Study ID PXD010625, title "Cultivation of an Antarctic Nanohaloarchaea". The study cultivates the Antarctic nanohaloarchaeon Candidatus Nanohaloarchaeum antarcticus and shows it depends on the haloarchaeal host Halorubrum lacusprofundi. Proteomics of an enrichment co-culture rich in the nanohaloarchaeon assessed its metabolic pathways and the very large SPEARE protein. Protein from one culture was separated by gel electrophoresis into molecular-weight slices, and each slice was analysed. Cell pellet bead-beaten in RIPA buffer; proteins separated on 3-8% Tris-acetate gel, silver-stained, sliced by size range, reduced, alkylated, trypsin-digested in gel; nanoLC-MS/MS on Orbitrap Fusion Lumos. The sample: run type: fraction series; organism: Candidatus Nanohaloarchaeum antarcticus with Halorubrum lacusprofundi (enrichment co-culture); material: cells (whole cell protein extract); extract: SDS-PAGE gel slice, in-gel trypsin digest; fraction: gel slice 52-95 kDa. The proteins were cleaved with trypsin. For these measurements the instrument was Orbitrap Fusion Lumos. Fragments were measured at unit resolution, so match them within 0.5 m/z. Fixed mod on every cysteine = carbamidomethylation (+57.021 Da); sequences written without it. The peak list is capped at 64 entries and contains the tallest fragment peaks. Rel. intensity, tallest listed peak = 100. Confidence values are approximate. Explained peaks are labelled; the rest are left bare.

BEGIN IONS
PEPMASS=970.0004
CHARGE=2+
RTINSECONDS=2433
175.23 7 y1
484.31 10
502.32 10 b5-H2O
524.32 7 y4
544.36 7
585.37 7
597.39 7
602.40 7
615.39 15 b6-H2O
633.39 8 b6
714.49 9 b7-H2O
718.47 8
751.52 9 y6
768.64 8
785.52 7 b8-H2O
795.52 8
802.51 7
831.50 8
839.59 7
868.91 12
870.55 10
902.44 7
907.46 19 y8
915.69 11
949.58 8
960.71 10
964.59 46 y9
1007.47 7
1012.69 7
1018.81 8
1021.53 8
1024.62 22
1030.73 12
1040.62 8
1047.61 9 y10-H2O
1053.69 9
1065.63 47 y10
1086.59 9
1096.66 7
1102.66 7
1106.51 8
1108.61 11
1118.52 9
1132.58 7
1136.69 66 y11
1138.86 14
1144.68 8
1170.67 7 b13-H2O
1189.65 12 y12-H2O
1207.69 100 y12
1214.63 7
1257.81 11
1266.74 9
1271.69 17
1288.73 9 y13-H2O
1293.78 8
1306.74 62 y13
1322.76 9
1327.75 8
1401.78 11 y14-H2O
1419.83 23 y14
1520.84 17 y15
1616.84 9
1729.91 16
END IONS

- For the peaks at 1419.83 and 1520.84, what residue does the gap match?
  The difference is 101.01, which corresponds to threonine (T), residue mass 101.05.

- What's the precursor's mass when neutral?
  It is 1937.986 Da, since (m/z − 1.00728) × 2 gives that value.

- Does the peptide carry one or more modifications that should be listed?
  No, nothing to report.

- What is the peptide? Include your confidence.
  {"EAFATLVAATGGVNIFSDR": "almost certain, 99%"}